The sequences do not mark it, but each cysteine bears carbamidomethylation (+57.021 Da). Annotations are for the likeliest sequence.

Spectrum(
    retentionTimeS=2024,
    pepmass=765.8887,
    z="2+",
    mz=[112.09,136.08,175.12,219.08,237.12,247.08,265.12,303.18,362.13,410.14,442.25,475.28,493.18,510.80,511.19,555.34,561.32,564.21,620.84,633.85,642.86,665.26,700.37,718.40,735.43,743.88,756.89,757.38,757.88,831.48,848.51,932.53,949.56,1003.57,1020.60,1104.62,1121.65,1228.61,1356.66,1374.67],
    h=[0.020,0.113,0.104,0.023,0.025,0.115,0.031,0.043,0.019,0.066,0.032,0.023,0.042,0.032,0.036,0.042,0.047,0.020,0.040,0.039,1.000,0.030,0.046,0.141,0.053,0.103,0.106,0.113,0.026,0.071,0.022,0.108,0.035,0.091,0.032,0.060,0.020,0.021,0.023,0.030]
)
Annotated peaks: {"175.12": "y(1)+ +R", "303.18": "y(2)+ +Q", "735.43": "y(5)+ +YLR", "848.51": "y(6)+ +I", "949.56": "y(7)+ +T", "475.28": "y(7)++", "1020.60": "y(8)+ +A", "510.80": "y(8)++", "1121.65": "y(9)+ +T", "561.32": "y(9)++", "642.86": "y(10)++ +Y", "700.37": "y(11)++ +D", "247.08": "b(2)+ +MD", "410.14": "b(3)+ +Y", "511.19": "b(4)+ +T", "1228.61": "b(10)+", "1356.66": "b(11)+ +Q", "442.25": "y(3)-NH3+", "555.34": "y(4)-NH3+", "718.40": "y(5)-NH3+", "831.48": "y(6)-NH3+", "932.53": "y(7)-NH3+", "1003.57": "y(8)-NH3+", "1104.62": "y(9)-NH3+", "633.85": "y(10)-H2O++", "493.18": "b(4)-H2O+", "564.21": "b(5)-H2O+", "665.26": "b(6)-H2O+", "219.08": "a(2)+", "756.89": "p-H2O++", "757.38": "p-NH3++", "237.12": "int(YT-CO)", "265.12": "int(YT)", "112.09": "immonium R-NH3", "136.08": "immonium Y"}
Best hit: MDYTATIYLRQR 0.99
Modifications: none; Precursor error: -2.1 ppm; Bonds covered: 9 of 11; Neutral mass: 1529.763 Da; Order not shown by the fragments: Y8-R10

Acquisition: Experimental condition: run type: standard. Fragmentation type: HCD. The peptides are synthetic standards.